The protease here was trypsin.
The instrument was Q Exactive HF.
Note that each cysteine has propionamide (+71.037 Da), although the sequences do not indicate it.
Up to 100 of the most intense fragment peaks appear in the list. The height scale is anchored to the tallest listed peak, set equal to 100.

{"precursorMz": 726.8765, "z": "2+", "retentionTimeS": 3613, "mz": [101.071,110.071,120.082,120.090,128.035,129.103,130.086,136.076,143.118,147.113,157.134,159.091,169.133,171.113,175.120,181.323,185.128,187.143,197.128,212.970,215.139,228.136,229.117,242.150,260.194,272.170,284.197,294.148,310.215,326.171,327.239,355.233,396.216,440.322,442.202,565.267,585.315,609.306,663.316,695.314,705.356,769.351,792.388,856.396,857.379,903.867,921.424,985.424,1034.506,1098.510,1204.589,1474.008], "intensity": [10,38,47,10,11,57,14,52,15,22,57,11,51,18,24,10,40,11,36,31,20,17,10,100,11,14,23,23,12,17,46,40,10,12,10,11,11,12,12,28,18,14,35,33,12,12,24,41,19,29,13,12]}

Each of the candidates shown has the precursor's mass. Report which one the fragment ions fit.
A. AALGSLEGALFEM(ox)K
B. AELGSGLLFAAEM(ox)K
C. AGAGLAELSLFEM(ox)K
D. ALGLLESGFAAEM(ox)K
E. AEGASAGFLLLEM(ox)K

Candidate D.

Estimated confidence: confident
Peaks accounted for:
F immonium: 120.082
y1-H2O: 129.103
y1-NH3: 130.086
y1: 147.113
a2: 157.134
b2: 185.128
b3: 242.150
LGL internal: 284.197
y2: 294.148
a4: 327.239
b4: 355.233
y5: 565.267
y6-NH3: 695.314
y7-CH4SO: 705.356
y7: 769.351
y8-CH4SO: 792.388
y8: 856.396
y9-CH4SO: 921.424
y9: 985.424
y10: 1098.510